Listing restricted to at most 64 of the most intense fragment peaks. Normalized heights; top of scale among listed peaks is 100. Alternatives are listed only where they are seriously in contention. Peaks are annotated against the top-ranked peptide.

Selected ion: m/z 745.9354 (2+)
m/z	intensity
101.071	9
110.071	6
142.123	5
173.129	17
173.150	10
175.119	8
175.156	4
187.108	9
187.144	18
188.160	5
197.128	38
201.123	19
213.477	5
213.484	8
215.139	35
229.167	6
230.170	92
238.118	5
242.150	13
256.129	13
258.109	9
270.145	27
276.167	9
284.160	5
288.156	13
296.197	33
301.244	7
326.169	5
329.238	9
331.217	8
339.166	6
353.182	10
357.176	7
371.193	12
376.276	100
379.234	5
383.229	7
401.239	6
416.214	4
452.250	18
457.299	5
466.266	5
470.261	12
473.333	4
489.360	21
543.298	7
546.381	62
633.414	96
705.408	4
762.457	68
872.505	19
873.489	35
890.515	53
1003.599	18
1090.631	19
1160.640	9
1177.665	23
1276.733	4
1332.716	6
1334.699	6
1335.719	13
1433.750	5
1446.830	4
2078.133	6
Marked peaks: 101.071 -> imm(Q); 173.129 -> int TV-CO; 187.108 -> int VS; 187.144 -> a(2); 197.128 -> b(2)-H2O; 201.123 -> int TV; 215.139 -> b(2); 230.170 -> cleaved tag; 242.150 -> int LQ; 258.109 -> int QE; 270.145 -> int TVS-H2O; 288.156 -> int TVS; 296.197 -> b(3)-H2O; 353.182 -> int LQE-H2O; 371.193 -> int LQE; 376.276 -> y(1); 383.229 -> b(4)-H2O; 401.239 -> b(4); 416.214 -> int SSLQ; 470.261 -> b(5)-H2O; 489.360 -> y(2); 546.381 -> y(3); 633.414 -> y(4); 762.457 -> y(5); 872.505 -> y(6)-H2O; 873.489 -> y(6)-NH3; 890.515 -> y(6); 1003.599 -> y(7); 1090.631 -> y(8); 1160.640 -> y(9)-NH3; 1177.665 -> y(9); 1276.733 -> y(10)
Suggested sequence: LTVSSLQESGLK[+229.1629] (prob. 99%)
Elemental formula: C62[13C]4H116N15[15N]O22; Precursor mass error: +0.5 ppm; Intensity explained: 81%; Bond coverage: 10 of 11; Source protein: Filamin-A (FLNA, P21333); Position in protein: 2335-2346; Organism: Homo sapiens; Residues whose order the peaks leave open: L1-T2

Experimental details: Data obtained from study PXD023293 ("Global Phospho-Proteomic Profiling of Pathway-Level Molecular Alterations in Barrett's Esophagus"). Sample species: Homo sapiens. Sample details: material: esophageal biopsy; multiplexed: Barrett's esophagus, paired adjacent normal and non-Barrett's control biopsies. Proteolysis: trypsin. Acquired on Q Exactive HF-X. Fragments with a clear isotope pattern were recalculated as singly charged ions.